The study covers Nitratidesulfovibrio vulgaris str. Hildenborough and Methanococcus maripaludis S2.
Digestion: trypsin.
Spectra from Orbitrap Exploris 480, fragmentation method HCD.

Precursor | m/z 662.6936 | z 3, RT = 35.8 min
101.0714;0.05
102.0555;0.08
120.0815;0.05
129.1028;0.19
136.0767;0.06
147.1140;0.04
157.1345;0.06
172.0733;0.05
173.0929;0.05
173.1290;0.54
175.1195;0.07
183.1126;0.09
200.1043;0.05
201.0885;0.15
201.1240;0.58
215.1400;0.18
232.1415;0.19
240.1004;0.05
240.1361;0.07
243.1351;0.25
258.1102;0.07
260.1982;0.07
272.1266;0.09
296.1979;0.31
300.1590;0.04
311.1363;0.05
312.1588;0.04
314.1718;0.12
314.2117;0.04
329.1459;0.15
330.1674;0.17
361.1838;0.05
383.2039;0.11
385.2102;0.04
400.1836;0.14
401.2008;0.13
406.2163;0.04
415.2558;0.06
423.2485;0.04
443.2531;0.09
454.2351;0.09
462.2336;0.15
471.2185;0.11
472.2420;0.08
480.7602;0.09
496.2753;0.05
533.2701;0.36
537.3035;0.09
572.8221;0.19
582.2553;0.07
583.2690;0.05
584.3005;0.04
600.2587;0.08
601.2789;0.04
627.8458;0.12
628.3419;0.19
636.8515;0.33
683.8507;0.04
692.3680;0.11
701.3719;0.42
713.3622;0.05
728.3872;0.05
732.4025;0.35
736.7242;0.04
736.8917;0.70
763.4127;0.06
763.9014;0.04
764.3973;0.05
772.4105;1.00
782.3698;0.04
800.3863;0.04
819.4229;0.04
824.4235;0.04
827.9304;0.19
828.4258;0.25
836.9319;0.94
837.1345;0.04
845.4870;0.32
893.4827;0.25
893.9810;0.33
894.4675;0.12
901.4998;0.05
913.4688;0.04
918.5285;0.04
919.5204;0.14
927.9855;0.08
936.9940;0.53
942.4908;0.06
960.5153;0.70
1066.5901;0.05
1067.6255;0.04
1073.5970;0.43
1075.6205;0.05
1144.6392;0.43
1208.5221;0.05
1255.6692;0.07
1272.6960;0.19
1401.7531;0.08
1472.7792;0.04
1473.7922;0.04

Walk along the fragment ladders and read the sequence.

For the precursor at m/z 662.6936 in charge state 3+, the neutral mass is 1985.059 Da.

y ions in order from the C-terminus, measured from water plus a proton (19.018):
y1 175.1195: +156.1017 = R
y2 232.1415: +57.0220 = G
y3 361.1838: +129.0423 = E
y4 462.2336: +101.0498 = T
y5 533.2701: +71.0365 = A
y7 732.4025: +199.1324 = a gap, perhaps A + K
y8 845.4870: +113.0845 = L/I
y9 960.5153: +115.0283 = D
y10 1073.5970: +113.0817 = L/I
y11 1144.6392: +71.0422 = A
y12 1272.6960: +128.0568 = Q
y13 1401.7531: +129.0571 = E
y14 1472.7792: +71.0261 = A
Subtracting the last y ion from MH+: 513.29 = a gap, not read here

b series, N-terminal residue first, counted from a proton (1.007):
b2 201.1240: +200.1167 = a gap, perhaps L/I + S, or T + V
b3 314.2117: +113.0877 = L/I
b4 443.2531: +129.0414 = E
b ion 913.4688: +470.2157 = a gap, not read here

The complement of y 1472.7792 lies 71.04 from b 443.2531: A

From these steps alone: [gap 200.1167]LEAAEQALDL[gap 199.1324]ATEGR. I and L are not distinguished.

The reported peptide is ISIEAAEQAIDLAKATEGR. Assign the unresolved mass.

- IS: calculated 200.116, observed 200.1167
- AK: calculated 199.132, observed 199.1324
The peptide's calculated mass is 1985.043 Da.

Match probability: 99%
Fragment matches:
* 101.07 = imm Q
* 102.06 = imm E
* 173.09 = int(AT)
* 173.13 = a2
* 175.12 = y1
* 183.11 = b2-H2O
* 200.10 = int(QA)
* 201.09 = int(EA)
* 201.12 = b2
* 215.14 = int(IE-CO)
* 232.14 = y2
* 240.10 = int(EQ-H2O)
* 243.14 = int(IE)
* 258.11 = int(EQ)
* 272.13 = int(EAA)
* 296.20 = b3-H2O
* 300.16 = int(AID)
* 311.14 = int(AEQ-H2O)
* 312.16 = int(SIE-H2O)
* 314.17 = int(IEA)
* 314.21 = b3
* 329.15 = int(AEQ)
* 330.17 = int(SIE)
* 361.18 = y3
* 385.21 = int(IEAA)
* 400.18 = int(AAEQ)
* 415.26 = a4
* 423.25 = y8 2+
* 443.25 = b4
* 462.23 = y4
* 480.76 = y9 2+
* 496.28 = b5-H2O
* 533.27 = y5
* 537.30 = y10 2+
* 572.82 = y11 2+
* 627.85 = y12-H2O 2+
* 628.34 = y12-NH3 2+
* 636.85 = y12 2+
* 692.37 = y13-H2O 2+
* 701.37 = y13 2+
* 732.40 = y7
* 736.89 = y14 2+
* 763.41 = y15-H2O 2+
* 763.90 = y15-NH3 2+
* 764.40 = y15-NH3 2+ isotope
* 772.41 = y15 2+
* 824.42 = b8-H2O
* 827.93 = y16-H2O 2+
* 828.43 = y16-NH3 2+
* 836.93 = y16 2+
* 845.49 = y8
* 893.48 = y17 2+
* 893.98 = y17 2+ isotope
* 913.47 = b9
* 927.99 = y18-H2O 2+
* 936.99 = y18 2+
* 960.52 = y9
* 1073.60 = y10
* 1144.64 = y11
* 1255.67 = y12-NH3
* 1272.70 = y12
* 1401.75 = y13
* 1472.78 = y14
* 1473.79 = y14 isotope